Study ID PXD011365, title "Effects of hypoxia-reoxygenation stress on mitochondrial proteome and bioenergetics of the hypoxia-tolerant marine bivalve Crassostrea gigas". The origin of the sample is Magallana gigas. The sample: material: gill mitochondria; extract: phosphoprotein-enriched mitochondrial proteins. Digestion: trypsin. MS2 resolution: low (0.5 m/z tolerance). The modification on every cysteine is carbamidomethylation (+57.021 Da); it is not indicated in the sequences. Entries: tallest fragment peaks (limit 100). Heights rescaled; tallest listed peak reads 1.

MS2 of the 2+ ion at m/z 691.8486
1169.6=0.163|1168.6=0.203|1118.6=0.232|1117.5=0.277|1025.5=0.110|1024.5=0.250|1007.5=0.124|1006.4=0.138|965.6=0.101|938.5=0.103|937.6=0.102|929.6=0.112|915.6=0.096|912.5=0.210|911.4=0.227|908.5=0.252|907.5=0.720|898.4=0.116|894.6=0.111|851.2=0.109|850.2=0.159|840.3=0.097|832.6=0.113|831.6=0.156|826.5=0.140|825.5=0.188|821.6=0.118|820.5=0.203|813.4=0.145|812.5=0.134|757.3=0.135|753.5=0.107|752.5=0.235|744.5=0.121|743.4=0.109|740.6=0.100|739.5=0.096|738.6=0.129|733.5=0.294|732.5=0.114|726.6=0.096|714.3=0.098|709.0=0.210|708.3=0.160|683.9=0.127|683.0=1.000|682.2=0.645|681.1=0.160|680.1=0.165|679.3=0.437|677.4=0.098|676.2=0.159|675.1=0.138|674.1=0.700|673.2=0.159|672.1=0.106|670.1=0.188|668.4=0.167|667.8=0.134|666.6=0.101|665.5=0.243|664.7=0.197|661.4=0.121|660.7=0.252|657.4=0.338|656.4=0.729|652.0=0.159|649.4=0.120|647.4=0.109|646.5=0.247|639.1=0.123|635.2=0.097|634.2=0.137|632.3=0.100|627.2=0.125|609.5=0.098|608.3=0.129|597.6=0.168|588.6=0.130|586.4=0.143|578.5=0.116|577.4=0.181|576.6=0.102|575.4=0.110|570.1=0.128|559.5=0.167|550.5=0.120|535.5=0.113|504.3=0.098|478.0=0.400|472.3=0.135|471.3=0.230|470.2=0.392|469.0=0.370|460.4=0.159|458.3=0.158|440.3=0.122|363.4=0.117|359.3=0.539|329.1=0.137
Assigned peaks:
| m/z | ion |
|---|---|
| 359.3 | y3 |
| 472.3 | y4 |
| 586.4 | y5 |
| 733.5 | y6 |
| 820.5 | y7 |
| 907.5 | y8 |
| 911.4 | b9 |
| 1024.5 | b10 |
| 458.3 | b5-H2O |
| 683.0 | precursor-H2O++ |
| 821.6 | y7 isotope |
| 908.5 | y8 isotope |
| 1025.5 | b10 isotope |
Proposed peptides:
1. STTSVSSFNLPSR, almost certain
Modifications: none
Calculated mass: 1381.6838 Da
Intensity explained: 21%
Taxon: Magallana gigas